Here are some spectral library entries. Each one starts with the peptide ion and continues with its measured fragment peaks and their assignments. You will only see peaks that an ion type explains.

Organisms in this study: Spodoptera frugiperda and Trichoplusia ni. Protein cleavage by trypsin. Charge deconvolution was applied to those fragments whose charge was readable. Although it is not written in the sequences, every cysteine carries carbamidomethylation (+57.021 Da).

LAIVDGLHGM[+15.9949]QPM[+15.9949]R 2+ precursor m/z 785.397
110.072; 24 [H immonium] | 157.134; 27 [a2] | 175.119; 26 [y1] | 185.129; 82 [b2]
272.125; 6 [internal-VDG] | 284.197; 7 [internal-AIV] | 286.139; 9 [internal-DGL] | 298.212; 60 [b3]
328.187; 14 [internal-IVD] | 355.206; 22 [y3-CH4SO] | 399.224; 10 [internal-AIVD] | 419.208; 17 [y3]
483.267; 6 [y4-CH4SO] | 541.335; 6 [a6] | 547.266; 7 [y4] | 569.329; 13 [b6]
587.263; 7 [y10 2+] | 630.301; 7 [y5-CH4SO] | 687.324; 60 [y6-CH4SO] | 751.323; 23 [y6]
791.480; 6 [a8] | 819.475; 10 [b8] | 824.382; 100 [y7-CH4SO] | 888.380; 37 [y7]
937.471; 7 [y8-CH4SO] | 994.487; 66 [y9-CH4SO] | 1058.488; 23 [y9] | 1087.594; 6 [b11-CH4SO]
1109.516; 75 [y10-CH4SO] | 1151.580; 5 [b11] | 1173.516; 12 [y10] | 1208.582; 60 [y11-CH4SO]
1272.584; 17 [y11] | 1321.668; 25 [y12-CH4SO] | 1392.701; 15 [y13-CH4SO]
Estimated confidence: high

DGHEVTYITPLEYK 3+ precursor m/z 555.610
110.072; 54 [H immonium] | 129.102; 40 [y1-H2O] | 130.086; 20 [y1-NH3] | 136.076; 92 [Y immonium]
147.113; 33 [y1] | 183.149; 26 [internal-PL-CO] | 187.144; 7 [internal-IT-CO] | 211.144; 27 [internal-PL]
215.139; 11 [internal-IT] | 229.118; 7 [internal-EV] | 243.134; 7 [internal-LE] | 249.098; 47 [internal-HE-H2O]
267.109; 18 [internal-HE] | 292.106; 9 [b3-H2O] | 294.181; 11 [internal-ITP-H2O] | 310.116; 25 [b3]
310.175; 45 [y2] | 312.192; 8 [internal-ITP] | 340.187; 42 [internal-PLE] | 411.162; 7 [a4]
421.208; 19 [y3-H2O] | 423.197; 8 [internal-GHEV] | 439.157; 40 [b4] | 439.218; 16 [y3]
441.234; 13 [internal-TPLE] | 475.259; 6 [internal-YITP] | 503.251; 11 [internal-PLEY] | 510.232; 11 [a5]
538.226; 35 [b5] | 552.304; 18 [y4] | 621.262; 46 [b6-H2O] | 639.273; 29 [b6]
649.355; 100 [y5] | 750.403; 32 [y6] | 774.347; 8 [a7] | 784.325; 38 [b7-H2O]
802.335; 30 [b7]
Estimated confidence: high

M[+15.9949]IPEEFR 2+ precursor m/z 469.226
120.081; 17 [F immonium] | 158.092; 11 [y1-NH3] | 175.119; 51 [y1] | 197.129; 5 [b2-CH4SO]
233.132; 97 [a2] | 261.128; 6 [b2] | 305.161; 5 [y2-NH3] | 322.187; 28 [y2]
356.145; 9 [internal-PEE] | 451.230; 12 [y3] | 580.272; 9 [y4] | 660.298; 7 [y5-NH3]
677.325; 100 [y5]
Estimated confidence: high